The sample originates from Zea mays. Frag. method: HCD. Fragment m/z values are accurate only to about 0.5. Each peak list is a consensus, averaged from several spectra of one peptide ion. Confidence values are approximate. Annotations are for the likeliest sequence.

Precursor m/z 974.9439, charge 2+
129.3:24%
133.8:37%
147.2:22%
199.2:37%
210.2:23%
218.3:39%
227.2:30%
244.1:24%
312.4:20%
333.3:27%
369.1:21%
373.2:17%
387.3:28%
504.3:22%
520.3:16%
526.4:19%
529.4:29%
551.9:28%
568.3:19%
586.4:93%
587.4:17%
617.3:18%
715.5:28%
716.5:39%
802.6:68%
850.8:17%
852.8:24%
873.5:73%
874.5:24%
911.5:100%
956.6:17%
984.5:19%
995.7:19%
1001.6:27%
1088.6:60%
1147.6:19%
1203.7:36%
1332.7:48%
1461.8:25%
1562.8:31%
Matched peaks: 147.2 = y1 +K, 218.3 = y2 +A, 333.3 = y3 +D, 529.4 = y5 +PV, 586.4 = y6 +G, 715.5 = y7 +E, 802.6 = y8 +S, 873.5 = y9 +A, 1001.6 = y10 +Q, 1088.6 = y11 +S, 1203.7 = y12 +D, 1332.7 = y13 +E, 1461.8 = y14 +E, 1562.8 = y15 +T, 227.2 = b2 +IL, 387.3 = b3 +C[+57.0215], 617.3 = b5 +TE, 1147.6 = b10, 129.3 = y1-H2O, 984.5 = y10-NH3, 199.2 = a2, 587.4 = y6 iso1, 874.5 = y9 iso1
Suggested sequence: ILC[+57.0215]TEEDSQASEGPVDAK [0.99]
Mods: carbamidomethylation on C3
Theoretical neutral mass: 1947.8732 Da
Share of listed intensity explained: 64%
Order taken from the database: P14-V15